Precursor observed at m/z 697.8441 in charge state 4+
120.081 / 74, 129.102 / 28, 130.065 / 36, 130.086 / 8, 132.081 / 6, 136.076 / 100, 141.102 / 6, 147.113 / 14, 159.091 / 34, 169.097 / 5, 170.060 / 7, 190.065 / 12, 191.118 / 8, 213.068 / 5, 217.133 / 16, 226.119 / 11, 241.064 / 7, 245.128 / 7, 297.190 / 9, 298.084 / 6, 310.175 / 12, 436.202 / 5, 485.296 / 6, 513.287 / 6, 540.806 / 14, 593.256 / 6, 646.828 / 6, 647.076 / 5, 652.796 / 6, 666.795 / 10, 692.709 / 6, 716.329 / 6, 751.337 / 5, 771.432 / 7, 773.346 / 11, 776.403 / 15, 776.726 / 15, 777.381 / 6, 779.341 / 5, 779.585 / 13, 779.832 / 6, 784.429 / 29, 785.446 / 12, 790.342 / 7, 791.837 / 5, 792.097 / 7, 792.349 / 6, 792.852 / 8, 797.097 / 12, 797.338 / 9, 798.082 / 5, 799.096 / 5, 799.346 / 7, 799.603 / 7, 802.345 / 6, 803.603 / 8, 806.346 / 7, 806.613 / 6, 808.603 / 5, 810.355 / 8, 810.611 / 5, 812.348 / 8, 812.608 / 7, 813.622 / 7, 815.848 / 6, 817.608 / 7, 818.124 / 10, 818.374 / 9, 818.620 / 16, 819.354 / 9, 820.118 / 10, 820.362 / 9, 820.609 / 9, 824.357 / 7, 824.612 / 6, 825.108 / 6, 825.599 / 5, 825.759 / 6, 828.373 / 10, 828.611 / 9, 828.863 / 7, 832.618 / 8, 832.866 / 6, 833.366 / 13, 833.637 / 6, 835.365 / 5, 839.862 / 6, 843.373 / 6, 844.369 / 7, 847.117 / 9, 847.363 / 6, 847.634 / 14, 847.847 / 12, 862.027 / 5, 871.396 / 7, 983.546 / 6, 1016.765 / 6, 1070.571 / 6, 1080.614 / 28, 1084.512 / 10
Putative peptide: unassigned
Observed mass: 2787.347 Da

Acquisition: The sample was prepared from Homo sapiens. Experimental condition: material: L-PRF conditioned medium; extract: conditioned medium, 3 kDa ultrafiltration. Digestion enzyme: trypsin. Acquisition: HCD on LTQ Orbitrap Elite.